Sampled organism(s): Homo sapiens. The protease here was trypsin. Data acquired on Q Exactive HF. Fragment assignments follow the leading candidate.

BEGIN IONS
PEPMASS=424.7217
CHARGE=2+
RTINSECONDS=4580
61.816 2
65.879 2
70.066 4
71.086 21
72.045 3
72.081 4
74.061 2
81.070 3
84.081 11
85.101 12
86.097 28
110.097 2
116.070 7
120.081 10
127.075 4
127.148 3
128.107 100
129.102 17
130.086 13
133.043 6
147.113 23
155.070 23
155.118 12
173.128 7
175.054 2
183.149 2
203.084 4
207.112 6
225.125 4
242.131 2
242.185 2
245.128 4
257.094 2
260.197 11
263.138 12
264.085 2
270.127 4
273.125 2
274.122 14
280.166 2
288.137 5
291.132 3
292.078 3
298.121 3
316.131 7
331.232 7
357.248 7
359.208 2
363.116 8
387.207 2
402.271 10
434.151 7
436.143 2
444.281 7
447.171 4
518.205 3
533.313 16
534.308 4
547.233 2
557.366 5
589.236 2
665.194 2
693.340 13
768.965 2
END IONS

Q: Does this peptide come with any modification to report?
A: Yes. What should be reported: acetylation on the N-terminus and carbamidomethylation on C2.

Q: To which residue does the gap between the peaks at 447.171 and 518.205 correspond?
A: The interval measures 71.034 and matches alanine (A), residue mass 71.037.

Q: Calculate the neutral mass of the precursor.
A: Computed: 847.429 Da. Method: (m/z − 1.00728) × 2.

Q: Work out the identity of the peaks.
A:
  147.113 y1
  260.197 y2
  331.232 y3
  402.271 y4
  533.313 y5
  693.340 y6
  316.131 b2
  447.171 b3
  518.205 b4
  589.236 b5
  129.102 y1-H2O
  130.086 y1-NH3
  242.185 y2-H2O
  298.121 b2-H2O
  128.107 a1
  288.137 a2
  203.084 internal-MA
  264.085 internal-C(+57.02)M-CO
  274.122 internal-MAA
  292.078 internal-C(+57.02)M
  363.116 internal-C(+57.02)MA
  387.207 internal-MAAL
  434.151 internal-C(+57.02)MAA
  84.081 K-NH3 immonium
  86.097 L/I immonium
  133.043 C(cam) immonium

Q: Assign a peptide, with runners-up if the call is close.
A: (+42.01)-LC(+57.02)MAALK (fairly confident, 85%)

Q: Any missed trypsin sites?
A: No, none.